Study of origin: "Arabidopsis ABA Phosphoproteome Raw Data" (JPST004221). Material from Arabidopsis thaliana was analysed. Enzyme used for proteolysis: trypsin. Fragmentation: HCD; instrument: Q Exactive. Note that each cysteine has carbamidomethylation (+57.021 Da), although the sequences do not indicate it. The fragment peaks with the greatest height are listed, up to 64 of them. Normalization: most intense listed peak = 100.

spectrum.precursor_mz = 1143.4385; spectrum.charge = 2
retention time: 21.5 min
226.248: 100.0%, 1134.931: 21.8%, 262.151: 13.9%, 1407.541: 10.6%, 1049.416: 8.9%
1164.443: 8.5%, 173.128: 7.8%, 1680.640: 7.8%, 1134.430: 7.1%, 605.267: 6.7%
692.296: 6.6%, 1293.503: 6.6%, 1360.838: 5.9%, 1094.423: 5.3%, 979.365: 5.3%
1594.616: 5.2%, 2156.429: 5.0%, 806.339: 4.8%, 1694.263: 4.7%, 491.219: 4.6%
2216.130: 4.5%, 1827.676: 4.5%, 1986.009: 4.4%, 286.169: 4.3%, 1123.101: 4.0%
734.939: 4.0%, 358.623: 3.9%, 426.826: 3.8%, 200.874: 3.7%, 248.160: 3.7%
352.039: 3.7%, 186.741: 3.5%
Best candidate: SLEEM(ox)SGENEDNENSNNDSR - 99%
Monoisotopic mass: 2284.8622 Da
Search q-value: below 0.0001
Measured neutral mass: 2284.862 Da
Stretches of unproven order: S1-E4, S6-E8, N12-E13, N17-D18, S19-R20
Peak identities:
262.151	y2
491.219	y4
605.267	y5
692.296	y6
806.339	y7
1049.416	y9
1164.443	y10
1293.503	y11
1407.541	y12
1680.640	y15
1827.676	y16
173.128	a2
1134.430	precursor-H2O(2+)
1134.931	precursor-NH3(2+)